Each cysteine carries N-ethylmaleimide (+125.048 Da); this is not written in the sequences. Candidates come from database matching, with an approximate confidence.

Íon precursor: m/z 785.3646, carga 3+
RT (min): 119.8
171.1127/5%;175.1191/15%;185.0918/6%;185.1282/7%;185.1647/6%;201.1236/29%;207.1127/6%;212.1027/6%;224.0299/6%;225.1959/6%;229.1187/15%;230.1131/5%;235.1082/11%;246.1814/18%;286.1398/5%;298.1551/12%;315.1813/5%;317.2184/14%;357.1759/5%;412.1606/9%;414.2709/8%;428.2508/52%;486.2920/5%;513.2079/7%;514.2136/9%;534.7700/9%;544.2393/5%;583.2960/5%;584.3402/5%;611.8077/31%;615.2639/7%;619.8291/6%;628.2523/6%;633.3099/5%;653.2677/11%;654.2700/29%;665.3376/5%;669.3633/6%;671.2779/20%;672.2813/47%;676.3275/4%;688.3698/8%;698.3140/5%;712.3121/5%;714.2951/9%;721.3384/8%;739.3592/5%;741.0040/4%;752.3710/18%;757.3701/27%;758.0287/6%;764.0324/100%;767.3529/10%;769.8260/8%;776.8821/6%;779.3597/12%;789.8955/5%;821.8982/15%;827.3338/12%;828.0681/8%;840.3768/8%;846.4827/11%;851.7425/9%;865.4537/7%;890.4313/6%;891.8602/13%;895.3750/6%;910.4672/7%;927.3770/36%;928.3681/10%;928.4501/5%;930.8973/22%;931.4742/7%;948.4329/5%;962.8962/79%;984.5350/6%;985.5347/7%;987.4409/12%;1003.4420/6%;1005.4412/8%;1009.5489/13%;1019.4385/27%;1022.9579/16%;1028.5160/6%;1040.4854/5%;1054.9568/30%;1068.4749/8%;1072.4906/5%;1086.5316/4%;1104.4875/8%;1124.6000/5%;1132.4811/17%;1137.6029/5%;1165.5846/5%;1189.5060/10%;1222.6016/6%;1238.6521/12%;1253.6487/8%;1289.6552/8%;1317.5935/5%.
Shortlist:
1. YRMEM[Oxidation]LYEGPHDDEAAIAVK (prob. 55%)
2. YRM[Oxidation]EMLYEGPHDDEAAIAVK (prob. 40%)
Source protein: Eukaryotic translation elongation factor 2 (eEF2, P13060)
Protein positions: 353-372
Protein's organism: Drosophila melanogaster
Labelled peaks (first sequence): 246.1814 (y2); 317.2184 (y3); 534.7700 (y10(2+)); 583.2960 (y11(2+)); 611.8077 (y12(2+)); 676.3275 (y13(2+)); 712.3121 (b11(2+)); 764.0324 (parent-CH4SO(3+)); 769.8260 (b12(2+)); 779.3597 (parent-H2O(3+)); 827.3338 (b13(2+)); 840.3768 (b6); 891.8602 (b14(2+)); 927.3770 (b15(2+)); 931.4742 (y9); 962.8962 (b16(2+)); 1003.4420 (b7); 1019.4385 (b17(2+)); 1054.9568 (b18(2+)); 1104.4875 (b19(2+)); 1132.4811 (b8); 1165.5846 (y11); 1189.5060 (b9); 1222.6016 (y12)

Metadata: The biological source of the sample is Drosophila melanogaster. Conditions of this sample: strain: S2R+; material: cells; genotype: control knockdown (lacZ dsRNA). The digesting enzyme was trypsin. These are HCD spectra acquired on Q Exactive Plus.